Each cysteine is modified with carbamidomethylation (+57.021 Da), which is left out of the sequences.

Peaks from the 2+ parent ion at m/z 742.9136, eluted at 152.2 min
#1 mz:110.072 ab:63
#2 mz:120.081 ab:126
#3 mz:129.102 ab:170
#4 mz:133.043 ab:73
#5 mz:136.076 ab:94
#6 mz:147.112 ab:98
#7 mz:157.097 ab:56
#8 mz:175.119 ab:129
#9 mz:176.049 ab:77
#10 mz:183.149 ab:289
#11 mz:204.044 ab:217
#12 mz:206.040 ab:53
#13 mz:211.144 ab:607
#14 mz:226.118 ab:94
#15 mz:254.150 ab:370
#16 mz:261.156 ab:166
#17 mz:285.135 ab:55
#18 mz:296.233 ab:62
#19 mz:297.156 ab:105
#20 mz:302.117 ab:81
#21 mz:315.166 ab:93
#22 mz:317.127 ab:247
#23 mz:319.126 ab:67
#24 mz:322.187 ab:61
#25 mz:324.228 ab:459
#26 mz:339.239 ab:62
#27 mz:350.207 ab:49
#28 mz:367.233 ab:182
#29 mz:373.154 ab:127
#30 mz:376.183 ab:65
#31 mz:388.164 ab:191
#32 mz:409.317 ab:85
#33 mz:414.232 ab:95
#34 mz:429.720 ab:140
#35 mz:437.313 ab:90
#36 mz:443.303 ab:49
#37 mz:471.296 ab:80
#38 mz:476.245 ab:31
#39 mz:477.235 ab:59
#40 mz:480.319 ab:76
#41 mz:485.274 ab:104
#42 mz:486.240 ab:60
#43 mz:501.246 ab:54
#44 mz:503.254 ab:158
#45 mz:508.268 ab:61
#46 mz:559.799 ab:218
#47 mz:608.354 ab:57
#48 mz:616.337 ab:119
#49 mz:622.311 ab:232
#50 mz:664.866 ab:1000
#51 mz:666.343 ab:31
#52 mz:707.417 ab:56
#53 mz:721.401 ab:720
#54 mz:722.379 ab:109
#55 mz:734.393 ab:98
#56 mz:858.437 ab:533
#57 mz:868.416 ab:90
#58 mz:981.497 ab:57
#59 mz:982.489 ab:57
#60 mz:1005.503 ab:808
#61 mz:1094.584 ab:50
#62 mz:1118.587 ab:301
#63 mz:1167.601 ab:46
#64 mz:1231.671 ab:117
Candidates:
1. [Carbamyl]-LPLIFHVNWFR (confidence 80%)
Interpreted peaks: 175.119 y1, 322.187 y2, 508.268 y3, 622.311 y4, 858.437 y6, 429.720 y6^2, 1005.503 y7, 503.254 y7^2, 1118.587 y8, 559.799 y8^2, 1231.671 y9, 616.337 y9^2, 664.866 y10^2, 157.097 b1, 254.150 b2, 367.233 b3, 480.319 b4, 129.102 a1, 339.239 a3, 734.393 precursor-NH3^2, 183.149 int PL-CO, 211.144 int PL, 285.135 int FH, 324.228 int PLI, 471.296 int PLIF, 608.354 int PLIFH, 110.072 imm H, 120.081 imm F

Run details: Organism: Nematostella vectensis. Enzyme: trypsin. The instrument in this experiment was Q Exactive; ions were fragmented by HCD.